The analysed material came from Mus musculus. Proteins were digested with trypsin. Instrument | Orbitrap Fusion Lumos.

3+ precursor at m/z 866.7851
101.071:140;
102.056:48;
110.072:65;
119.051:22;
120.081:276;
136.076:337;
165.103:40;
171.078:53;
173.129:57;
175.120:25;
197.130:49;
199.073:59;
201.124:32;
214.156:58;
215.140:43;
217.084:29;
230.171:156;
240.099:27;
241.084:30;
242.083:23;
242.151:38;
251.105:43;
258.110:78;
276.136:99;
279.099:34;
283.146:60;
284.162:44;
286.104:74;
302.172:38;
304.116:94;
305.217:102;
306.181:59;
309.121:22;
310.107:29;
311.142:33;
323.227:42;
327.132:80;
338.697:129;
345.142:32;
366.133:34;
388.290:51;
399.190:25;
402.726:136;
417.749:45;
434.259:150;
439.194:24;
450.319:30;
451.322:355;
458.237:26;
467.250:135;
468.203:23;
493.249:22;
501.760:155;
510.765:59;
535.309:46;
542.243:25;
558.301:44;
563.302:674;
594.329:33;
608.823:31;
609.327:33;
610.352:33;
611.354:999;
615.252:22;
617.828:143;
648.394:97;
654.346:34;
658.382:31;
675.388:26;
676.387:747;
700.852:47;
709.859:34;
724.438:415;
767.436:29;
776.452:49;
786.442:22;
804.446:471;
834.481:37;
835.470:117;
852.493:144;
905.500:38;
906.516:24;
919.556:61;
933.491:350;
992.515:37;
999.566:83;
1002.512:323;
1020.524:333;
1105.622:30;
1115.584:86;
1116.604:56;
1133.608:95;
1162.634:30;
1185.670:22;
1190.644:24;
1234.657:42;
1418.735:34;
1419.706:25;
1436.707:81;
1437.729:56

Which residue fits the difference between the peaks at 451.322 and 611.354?
Taking the difference yields 160.032, in agreement with cysteine (C) with carbamidomethylation, residue mass 160.031.

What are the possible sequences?
[+304.2071]-EEIQESLTSDYFQIC[+57.0215]K[+304.2071]
ID confidence: 99%
Runners-up: none found

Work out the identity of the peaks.
Q immonium = 101.071, E immonium = 102.056, F immonium = 120.081, Y immonium = 136.076, SL-CO internal = 173.129, LT-H2O internal = 197.130, ES-H2O internal = 199.073, SL internal = 201.124, IQ-CO internal = 214.156, LT internal = 215.140, ES internal = 217.084, QE-H2O internal = 240.099, IQ internal = 242.151, DY-CO internal = 251.105, QE internal = 258.110, FQ internal = 276.136, DY internal = 279.099, YF-CO internal = 283.146, SLT-H2O internal = 284.162, TSD-H2O internal = 286.104, SLT internal = 302.172, TSD internal = 304.116, whole tag = 305.217, y2++ = 306.181, YF internal = 311.142, QES-H2O internal = 327.132, QES internal = 345.142, SDY internal = 366.133, b1 = 434.259, y1 = 451.322, a2 = 535.309, b2 = 563.302, y2-NH3 = 594.329, y2 = 611.354, a3 = 648.394, b3-H2O = 658.382, b3 = 676.387, y3 = 724.438, a4 = 776.452, b4-H2O = 786.442, b4 = 804.446, y4-H2O = 834.481, y4-NH3 = 835.470, y4 = 852.493, a5 = 905.500, b5 = 933.491, y5 = 999.566, b6-H2O = 1002.512, b6 = 1020.524, b7 = 1133.608, y6 = 1162.634, b8 = 1234.657, b10 = 1436.707

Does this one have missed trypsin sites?
There are none.

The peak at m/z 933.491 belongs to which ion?
m/z 933.491 is due to b5, that is, the first 5 residues (EEIQE), charge 1+.

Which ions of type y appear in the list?
y1, y2, y3, y4, y5 and y6.